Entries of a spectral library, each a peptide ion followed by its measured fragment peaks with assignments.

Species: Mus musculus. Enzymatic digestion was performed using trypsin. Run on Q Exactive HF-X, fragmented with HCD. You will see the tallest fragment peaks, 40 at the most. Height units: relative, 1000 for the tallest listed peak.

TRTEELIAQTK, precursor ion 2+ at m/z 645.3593
	101.071: 166 <Q immonium>
	110.072: 123
	129.103: 1000 <y1-H2O+>
	130.087: 193 <y1-NH3+>
	136.076: 125
	147.113: 361 <y1+>
	175.119: 159
	185.165: 304
	186.125: 148
	216.881: 271
	230.151: 129 <y2-H2O+>
	248.161: 485 <y2+>
	260.197: 297
	359.195: 153 <y3-NH3+>
	447.257: 201 <y4+>
	531.748: 258
	582.258: 112
	600.274: 201
	623.346: 167
	636.356: 294 <precursor-H2O++>
	636.844: 362 <precursor-NH3++>
	704.392: 130
	719.365: 160
	730.374: 244 <b6+>
	751.396: 140
	791.425: 364
	792.416: 189
	802.822: 186
	808.373: 126
	811.830: 207
	815.462: 117 <a7+>
	822.436: 119
	834.397: 292
	837.419: 133
	843.459: 427 <b7+>
	873.370: 535
	914.493: 418 <b8+>
	1042.555: 398 <b9+>
	1062.506: 131
	1143.597: 134 <b10+>
Match probability: 99%